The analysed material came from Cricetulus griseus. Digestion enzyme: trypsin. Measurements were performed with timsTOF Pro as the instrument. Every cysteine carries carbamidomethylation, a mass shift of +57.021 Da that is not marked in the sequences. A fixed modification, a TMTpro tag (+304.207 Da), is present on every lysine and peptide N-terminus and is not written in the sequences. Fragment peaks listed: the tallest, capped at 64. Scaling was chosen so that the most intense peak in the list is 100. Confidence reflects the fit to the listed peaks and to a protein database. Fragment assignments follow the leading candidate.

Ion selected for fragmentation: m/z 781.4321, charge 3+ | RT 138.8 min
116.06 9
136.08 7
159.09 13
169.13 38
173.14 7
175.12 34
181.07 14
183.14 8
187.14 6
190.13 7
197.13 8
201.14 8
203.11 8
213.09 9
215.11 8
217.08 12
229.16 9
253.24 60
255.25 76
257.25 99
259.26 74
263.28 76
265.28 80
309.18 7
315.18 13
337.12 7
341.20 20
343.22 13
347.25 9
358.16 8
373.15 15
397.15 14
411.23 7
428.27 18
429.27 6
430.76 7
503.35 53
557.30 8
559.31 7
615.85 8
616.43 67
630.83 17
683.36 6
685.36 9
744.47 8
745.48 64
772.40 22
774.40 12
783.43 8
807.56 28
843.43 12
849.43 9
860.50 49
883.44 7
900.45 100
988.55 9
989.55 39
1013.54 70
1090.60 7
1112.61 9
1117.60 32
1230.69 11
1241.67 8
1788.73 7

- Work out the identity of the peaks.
  175.12,y(1)
428.27,y(4)
557.30,y(5)
685.36,y(6)
772.40,y(7)
843.43,y(8)
900.45,y(9)
1013.54,y(10)
1112.61,y(11)
503.35,b(2)
616.43,b(3)
745.48,b(4)
860.50,b(5)
989.55,b(6)
1117.60,b(7)
1230.69,b(8)
215.11,y(2)-NH3
411.23,y(4)-NH3
883.44,y(9)-NH3
169.13,internal PV-CO
197.13,internal PV

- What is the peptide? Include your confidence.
  VVIEDEQLVLGASQEPVGR
Assignment confidence: 99%

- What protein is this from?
  Toll-like receptor 9 (Tlr9, A0A9J7GWG6), residues 30 to 48; the same sequence is also encoded elsewhere (other genes: 1).

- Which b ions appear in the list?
  b2, b3, b4, b5, b6, b7 and b8.

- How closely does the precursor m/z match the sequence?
  We calculate m/z 781.4344, so the error is -2.9 ppm.

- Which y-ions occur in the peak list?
  y1, y4, y5, y6, y7, y8, y9, y10 and y11.